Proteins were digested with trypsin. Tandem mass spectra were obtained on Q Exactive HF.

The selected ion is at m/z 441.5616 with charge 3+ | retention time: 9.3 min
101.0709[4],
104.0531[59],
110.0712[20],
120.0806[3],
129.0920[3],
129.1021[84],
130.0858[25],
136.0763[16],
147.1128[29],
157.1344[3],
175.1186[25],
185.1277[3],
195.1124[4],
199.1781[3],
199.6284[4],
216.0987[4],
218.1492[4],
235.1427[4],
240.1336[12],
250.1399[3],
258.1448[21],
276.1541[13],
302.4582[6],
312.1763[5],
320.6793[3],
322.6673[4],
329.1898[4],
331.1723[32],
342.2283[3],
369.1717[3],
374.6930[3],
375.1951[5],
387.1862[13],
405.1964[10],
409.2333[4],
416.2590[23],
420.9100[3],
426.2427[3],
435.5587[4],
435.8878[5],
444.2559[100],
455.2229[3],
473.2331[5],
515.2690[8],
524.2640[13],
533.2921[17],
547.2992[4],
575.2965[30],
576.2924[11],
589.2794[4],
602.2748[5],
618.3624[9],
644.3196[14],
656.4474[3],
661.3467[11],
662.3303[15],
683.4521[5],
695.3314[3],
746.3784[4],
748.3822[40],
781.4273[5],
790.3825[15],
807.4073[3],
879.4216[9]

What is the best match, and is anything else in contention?
RSSIMSQKEEK (confidence 0.99)

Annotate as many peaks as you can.
101.07 immonium Q, 104.05 immonium M, 129.10 y1-H2O, 130.09 y1-NH3, 147.11 y1, 216.10 SQ internal, 258.14 y2-H2O, 276.15 y2, 322.67 b6-H2O++, 331.17 b3, 374.69 y6++, 387.19 y3-H2O, 405.20 y3, 416.26 a4, 426.24 b4-H2O, 435.56 parent-H2O+++, 435.89 parent-NH3+++, 444.26 b4, 473.23 SQKE internal, 524.26 b9++, 533.29 y4, 547.30 a5, 575.30 b5, 644.32 b6-H2O, 661.35 y5, 662.33 b6, 748.38 y6, 790.38 b7, 879.42 y7